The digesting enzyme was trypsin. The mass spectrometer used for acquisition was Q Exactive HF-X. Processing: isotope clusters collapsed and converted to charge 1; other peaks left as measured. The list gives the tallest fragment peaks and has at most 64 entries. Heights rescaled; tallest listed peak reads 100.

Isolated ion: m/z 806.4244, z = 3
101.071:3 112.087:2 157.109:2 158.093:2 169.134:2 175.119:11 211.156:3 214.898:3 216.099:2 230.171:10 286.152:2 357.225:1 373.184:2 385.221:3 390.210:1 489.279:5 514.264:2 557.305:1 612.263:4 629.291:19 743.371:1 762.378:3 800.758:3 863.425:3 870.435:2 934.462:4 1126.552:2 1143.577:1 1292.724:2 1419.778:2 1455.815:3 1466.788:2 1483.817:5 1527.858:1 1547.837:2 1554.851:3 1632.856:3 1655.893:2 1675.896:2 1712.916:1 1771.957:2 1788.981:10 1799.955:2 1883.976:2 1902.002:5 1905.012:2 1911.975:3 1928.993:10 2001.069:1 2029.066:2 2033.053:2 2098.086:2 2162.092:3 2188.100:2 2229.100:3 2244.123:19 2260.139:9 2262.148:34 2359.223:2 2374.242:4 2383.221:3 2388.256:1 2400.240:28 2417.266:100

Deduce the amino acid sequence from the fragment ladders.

For the precursor at m/z 806.4244 in charge state 3+, the neutral mass is 2416.251 Da.

With water plus a proton (19.018) as the starting point, the y ladder from the C-terminus reads:
y1 175.119: +156.101 = R
y3 390.210: +215.091 = tentatively N + T, or Q + S, order unknown
y4 489.279: +99.069 = V
y? 762.378: +273.099 = tentatively C(+57.02) + L/I, or S + W, order unknown
y? 863.425: +101.047 = T
y? 934.462: +71.037 = A
y? 1419.778: +485.316 = tentatively K(+229.16) + Q, order unknown
y? 1547.837: +128.059 = Q
y? 1675.896: +128.059 = Q
y? 1788.981: +113.085 = L/I
y? 2033.053: +244.072 = tentatively D + E, or M(+15.99) + P, order unknown
y? 2162.092: +129.039 = E
Step from the final y ion to the whole peptide (MH+): 255.17 = tentatively R + V, order unknown

b ions in order from the N-terminus, measured from a proton (1.007):
b? 385.221: +384.214 = residues not identified by this step
b? 514.264: +129.043 = E
b? 629.291: +115.027 = D
b? 870.435: +241.144 = tentatively L/I + Q, order unknown
b? 1126.552: +256.117 = a gap consistent with Q + Q
b? 1483.817: +357.265 = K(+229.16)
b? 1554.851: +71.034 = A
b? 1655.893: +101.042 = T
b? 1712.916: +57.023 = G
b? 1799.955: +87.039 = S
b? 1928.993: +129.038 = E

b 1126.552 plus y 1419.778 differs from the neutral mass plus two protons by 128.06 = Q

What the steps support is [gap 255.17]EEDLQQQK(+229.16)ATGSEV[gap 215.091]R; they leave the rest open. Mass does not tell L from I, so L stands for either.

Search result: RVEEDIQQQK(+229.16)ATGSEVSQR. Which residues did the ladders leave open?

255.17 Da is RV, whose residues add up to 255.170.
215.091 Da is SQ, whose residues add up to 215.091.
Whole peptide: calculated 2416.251 Da, measured 2416.251.

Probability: 99%
Assignments: {"101.071": "immonium Q", "112.087": "immonium R-NH3", "157.109": "y1-H2O", "158.093": "y1-NH3", "175.119": "y1", "230.171": "tag ion", "286.152": "y2-NH3", "357.225": "a3", "373.184": "y3-NH3", "385.221": "b3", "390.210": "y3", "489.279": "y4", "514.264": "b4", "612.263": "b5-NH3", "629.291": "b5", "762.378": "y7", "800.758": "prec-NH3+++", "863.425": "y8", "870.435": "b7", "934.462": "y9", "1126.552": "b9", "1419.778": "y11", "1455.815": "a10", "1466.788": "b10-NH3", "1483.817": "b10", "1547.837": "y12", "1554.851": "b11", "1655.893": "b12", "1675.896": "y13", "1712.916": "b13", "1771.957": "y14-NH3", "1788.981": "y14", "1799.955": "b14", "1911.975": "b15-NH3", "1928.993": "b15", "2033.053": "y16", "2162.092": "y17", "2244.123": "y18-NH3", "2417.266": "prec"}